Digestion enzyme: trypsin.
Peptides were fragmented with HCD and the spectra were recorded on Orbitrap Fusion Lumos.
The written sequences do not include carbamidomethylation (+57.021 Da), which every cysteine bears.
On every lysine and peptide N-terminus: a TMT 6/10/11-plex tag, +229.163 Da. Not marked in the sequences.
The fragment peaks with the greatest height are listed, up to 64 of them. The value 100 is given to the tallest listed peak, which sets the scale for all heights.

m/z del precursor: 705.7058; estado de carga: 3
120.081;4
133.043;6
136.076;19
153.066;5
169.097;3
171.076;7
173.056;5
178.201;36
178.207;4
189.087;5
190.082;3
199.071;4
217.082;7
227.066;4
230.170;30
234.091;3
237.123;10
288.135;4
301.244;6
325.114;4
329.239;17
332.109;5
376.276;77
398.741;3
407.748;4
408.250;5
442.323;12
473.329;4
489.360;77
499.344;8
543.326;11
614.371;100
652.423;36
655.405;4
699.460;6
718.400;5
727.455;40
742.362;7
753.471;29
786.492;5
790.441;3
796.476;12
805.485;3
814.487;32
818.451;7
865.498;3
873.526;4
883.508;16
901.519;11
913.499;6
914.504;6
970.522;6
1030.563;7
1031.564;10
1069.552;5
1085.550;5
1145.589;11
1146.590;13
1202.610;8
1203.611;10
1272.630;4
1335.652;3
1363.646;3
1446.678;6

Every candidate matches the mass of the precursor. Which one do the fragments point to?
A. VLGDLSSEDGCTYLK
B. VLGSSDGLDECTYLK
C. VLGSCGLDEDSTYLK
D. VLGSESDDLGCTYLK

Chosen: A (VLGDLSSEDGCTYLK). The b and y ion matches total 17 for A, 9 for B, 7 for C and 11 for D.

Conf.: almost certain
Annotation: 133.043: imm. C(cam) | 136.076: imm. Y | 173.056: int. GD | 189.087: int. SE-CO | 199.071: int. SE-H2O | 217.082: int. SE | 230.170: tag ion | 301.244: a1 | 329.239: b1 | 332.109: int. SED | 376.276: y1 | 442.323: b2 | 489.360: y2 | 499.344: b3 | 614.371: b4 | 652.423: y3 | 699.460: a5 | 727.455: b5 | 742.362: y11-H2O++ | 753.471: y4 | 786.492: a6 | 796.476: b6-H2O | 814.487: b6 | 873.526: a7 | 883.508: b7-H2O | 901.519: b7 | 913.499: y5 | 914.504: y5 isotope | 970.522: y6 | 1030.563: b8 | 1085.550: y7 | 1145.589: b9 | 1146.590: b9 isotope | 1202.610: b10 | 1203.611: b10 isotope